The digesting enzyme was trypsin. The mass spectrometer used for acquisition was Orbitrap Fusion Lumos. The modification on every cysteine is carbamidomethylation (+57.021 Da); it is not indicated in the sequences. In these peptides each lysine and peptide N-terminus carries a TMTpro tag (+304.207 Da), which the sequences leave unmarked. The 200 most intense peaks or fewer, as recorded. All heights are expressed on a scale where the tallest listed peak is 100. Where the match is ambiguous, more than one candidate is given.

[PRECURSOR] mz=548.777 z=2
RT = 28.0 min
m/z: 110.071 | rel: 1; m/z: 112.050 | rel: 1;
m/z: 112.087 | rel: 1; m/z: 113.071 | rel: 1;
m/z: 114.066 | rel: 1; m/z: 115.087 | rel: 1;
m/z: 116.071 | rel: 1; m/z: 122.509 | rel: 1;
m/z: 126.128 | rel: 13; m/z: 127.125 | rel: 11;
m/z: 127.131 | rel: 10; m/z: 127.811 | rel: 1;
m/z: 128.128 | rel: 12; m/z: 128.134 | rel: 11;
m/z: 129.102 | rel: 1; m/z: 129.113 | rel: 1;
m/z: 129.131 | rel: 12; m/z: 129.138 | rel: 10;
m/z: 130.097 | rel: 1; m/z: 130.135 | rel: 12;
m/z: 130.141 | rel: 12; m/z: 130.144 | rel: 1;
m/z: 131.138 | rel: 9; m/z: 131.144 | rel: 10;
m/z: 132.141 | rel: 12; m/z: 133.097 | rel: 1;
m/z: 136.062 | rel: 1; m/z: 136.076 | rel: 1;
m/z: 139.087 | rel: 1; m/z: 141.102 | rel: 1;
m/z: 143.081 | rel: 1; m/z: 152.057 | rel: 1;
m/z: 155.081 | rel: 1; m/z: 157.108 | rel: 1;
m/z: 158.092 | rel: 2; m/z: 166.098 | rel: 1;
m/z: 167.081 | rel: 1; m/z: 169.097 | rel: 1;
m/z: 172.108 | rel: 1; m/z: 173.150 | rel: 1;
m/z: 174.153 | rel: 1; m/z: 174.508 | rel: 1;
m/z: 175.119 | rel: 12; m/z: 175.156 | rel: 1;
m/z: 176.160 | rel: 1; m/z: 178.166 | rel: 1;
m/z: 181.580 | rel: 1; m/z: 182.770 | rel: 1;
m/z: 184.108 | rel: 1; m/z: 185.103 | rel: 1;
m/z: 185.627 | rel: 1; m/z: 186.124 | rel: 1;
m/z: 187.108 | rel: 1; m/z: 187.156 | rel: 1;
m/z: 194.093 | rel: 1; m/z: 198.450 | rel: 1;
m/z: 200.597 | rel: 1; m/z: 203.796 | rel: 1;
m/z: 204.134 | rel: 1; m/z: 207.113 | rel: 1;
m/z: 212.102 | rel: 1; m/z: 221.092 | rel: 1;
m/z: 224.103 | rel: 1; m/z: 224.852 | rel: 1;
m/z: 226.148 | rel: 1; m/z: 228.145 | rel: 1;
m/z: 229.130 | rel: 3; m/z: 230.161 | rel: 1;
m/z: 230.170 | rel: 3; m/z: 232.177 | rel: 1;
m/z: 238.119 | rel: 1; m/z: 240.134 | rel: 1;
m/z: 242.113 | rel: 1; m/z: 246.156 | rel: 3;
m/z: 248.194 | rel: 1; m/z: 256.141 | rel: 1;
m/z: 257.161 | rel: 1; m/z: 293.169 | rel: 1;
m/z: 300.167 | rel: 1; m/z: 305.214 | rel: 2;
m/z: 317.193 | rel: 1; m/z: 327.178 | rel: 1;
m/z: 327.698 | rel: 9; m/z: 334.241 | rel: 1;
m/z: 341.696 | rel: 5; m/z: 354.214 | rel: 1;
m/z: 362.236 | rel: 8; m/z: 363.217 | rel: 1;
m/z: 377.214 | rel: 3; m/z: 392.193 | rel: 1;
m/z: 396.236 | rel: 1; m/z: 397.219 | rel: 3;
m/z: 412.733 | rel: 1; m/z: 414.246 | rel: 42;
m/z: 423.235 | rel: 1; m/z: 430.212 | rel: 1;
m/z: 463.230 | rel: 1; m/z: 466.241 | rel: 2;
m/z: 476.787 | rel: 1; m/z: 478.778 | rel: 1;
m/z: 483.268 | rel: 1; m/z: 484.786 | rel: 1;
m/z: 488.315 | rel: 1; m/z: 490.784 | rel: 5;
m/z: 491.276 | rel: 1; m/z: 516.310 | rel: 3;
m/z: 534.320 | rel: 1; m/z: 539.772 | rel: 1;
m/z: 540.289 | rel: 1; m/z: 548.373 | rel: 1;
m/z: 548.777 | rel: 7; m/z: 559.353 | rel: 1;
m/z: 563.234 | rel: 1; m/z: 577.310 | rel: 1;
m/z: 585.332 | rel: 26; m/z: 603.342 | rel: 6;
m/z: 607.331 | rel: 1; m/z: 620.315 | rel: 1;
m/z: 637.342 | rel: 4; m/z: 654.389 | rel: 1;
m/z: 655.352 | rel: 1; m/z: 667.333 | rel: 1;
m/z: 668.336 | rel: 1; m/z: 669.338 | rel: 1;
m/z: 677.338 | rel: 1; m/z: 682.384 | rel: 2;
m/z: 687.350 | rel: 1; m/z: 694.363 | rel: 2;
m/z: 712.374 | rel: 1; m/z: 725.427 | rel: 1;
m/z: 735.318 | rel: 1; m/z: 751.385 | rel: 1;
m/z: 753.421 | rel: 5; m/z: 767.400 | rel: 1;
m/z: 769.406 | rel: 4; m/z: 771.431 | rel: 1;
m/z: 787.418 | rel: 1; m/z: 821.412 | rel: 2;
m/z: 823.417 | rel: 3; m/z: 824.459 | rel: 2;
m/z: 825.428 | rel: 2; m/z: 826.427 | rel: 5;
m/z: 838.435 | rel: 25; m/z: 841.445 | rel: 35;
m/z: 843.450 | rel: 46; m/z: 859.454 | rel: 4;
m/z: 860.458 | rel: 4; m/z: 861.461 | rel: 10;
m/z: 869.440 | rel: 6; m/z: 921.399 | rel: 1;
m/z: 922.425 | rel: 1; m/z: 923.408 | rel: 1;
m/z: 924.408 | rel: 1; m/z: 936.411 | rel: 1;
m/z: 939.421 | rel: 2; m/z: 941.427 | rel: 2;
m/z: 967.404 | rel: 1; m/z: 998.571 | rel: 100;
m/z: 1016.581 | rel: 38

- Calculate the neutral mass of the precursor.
  Computed: 1095.539 Da. Method: (m/z − 1.00728) × 2.

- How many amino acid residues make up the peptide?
  8 amino acid residues.

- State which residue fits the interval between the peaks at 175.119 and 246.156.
  The gap is 71.037, which matches alanine (A), residue mass 71.037.

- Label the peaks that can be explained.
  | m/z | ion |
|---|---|
| 112.087 | imm(R-NH3) |
| 126.128 | reporter |
| 127.125 | reporter |
| 127.131 | reporter |
| 128.128 | reporter |
| 128.134 | reporter |
| 129.113 | imm(R) |
| 129.131 | reporter |
| 129.138 | reporter |
| 130.135 | reporter |
| 130.141 | reporter |
| 130.144 | reporter |
| 131.138 | reporter |
| 131.144 | reporter |
| 132.141 | reporter |
| 157.108 | y1-H2O+ |
| 158.092 | y1-NH3+ |
| 175.119 | y1+ |
| 228.145 | y2-H2O+ |
| 229.130 | y2-NH3+ |
| 240.134 | int PAA |
| 246.156 | y2+ |
| 300.167 | y3-NH3+ |
| 305.214 | cleaved tag |
| 317.193 | y3+ |
| 334.241 | a1+ |
| 362.236 | b1+ |
| 396.236 | y4-H2O+ |
| 397.219 | y4-NH3+ |
| 414.246 | y4+ |
| 483.268 | y5-H3PO4+ |
| 488.315 | a3+ |
| 516.310 | b3+ |
| 539.772 | precursor-H2O++ |
| 540.289 | y6-H3PO4+ |
| 548.777 | precursor++ |
| 563.234 | y5-H2O+ |
| 585.332 | b4-H3PO4+ |
| 637.342 | y7-H3PO4+ |
| 682.384 | b5-H3PO4+ |
| 735.318 | y7+ |
| 753.421 | b6-H3PO4+ |
| 824.459 | b7-H3PO4+ |

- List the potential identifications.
  GPGS[Phospho]PAAR
Match confidence: high

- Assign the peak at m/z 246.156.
  m/z 246.156 corresponds to y2+, i.e. the last 2 residues (AR), charge 1+.